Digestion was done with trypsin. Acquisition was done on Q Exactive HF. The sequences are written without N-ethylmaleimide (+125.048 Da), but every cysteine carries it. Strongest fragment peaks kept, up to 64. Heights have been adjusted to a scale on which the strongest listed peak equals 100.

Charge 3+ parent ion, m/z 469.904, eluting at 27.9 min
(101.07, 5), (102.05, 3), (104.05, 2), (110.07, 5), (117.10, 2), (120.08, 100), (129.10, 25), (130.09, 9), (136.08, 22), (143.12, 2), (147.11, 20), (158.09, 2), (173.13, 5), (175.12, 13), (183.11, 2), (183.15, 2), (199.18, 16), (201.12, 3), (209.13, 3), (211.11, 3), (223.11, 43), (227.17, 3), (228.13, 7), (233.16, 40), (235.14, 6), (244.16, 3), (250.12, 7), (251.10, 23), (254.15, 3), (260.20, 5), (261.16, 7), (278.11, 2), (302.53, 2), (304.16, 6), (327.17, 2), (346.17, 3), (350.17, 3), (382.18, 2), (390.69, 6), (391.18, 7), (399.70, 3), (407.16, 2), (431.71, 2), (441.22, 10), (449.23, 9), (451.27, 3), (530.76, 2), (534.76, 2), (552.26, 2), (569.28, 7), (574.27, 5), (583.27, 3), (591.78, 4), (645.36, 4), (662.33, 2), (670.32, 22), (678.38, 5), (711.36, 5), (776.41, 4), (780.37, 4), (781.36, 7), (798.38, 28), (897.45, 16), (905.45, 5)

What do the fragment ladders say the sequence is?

At charge 3+, a precursor m/z of 469.904 gives a neutral mass of 1406.690 Da.

Start at 19.018 (water plus a proton) and follow the y series from the C-terminus:
y1 175.12: +156.10 = R
y2 304.16: +129.04 = E
y3 441.22: +137.06 = H
y4 569.28: +128.06 = Q
y5 670.32: +101.04 = T
y6 798.38: +128.06 = Q
y7 897.45: +99.07 = V
Step from the last y ion to MH+: 510.25 = an unassigned stretch

These singly charged ions give only part of the sequence: (510.25 Da)VQTQHER.

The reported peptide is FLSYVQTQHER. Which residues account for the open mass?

Gap 510.25 -> FLSY (510.248)
The whole peptide comes to 1406.694 Da, against 1406.690 measured.

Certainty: 99%
What each peak is: y1 at 175.12 | y2 at 304.16 | y3 at 441.22 | y4 at 569.28 | y5 at 670.32 | y6 at 798.38 | y6(2+) at 399.70 | y7 at 897.45 | y7(2+) at 449.23 | y8(2+) at 530.76 | y9(2+) at 574.27 | b2 at 261.16 | y1-NH3 at 158.09 | y6-H2O at 780.37 | y6-NH3 at 781.36 | y6-H2O(2+) at 390.69 | y6-NH3(2+) at 391.18 | a2 at 233.16 | internal LS-CO at 173.13 | internal LS-H2O at 183.11 | internal LS at 201.12 | internal SY-CO at 223.11 | internal VQ at 228.13 | internal SY at 251.10 | internal SYV at 350.17 | immonium Q at 101.07 | immonium E at 102.05 | immonium H at 110.07 | immonium F at 120.08 | immonium Y at 136.08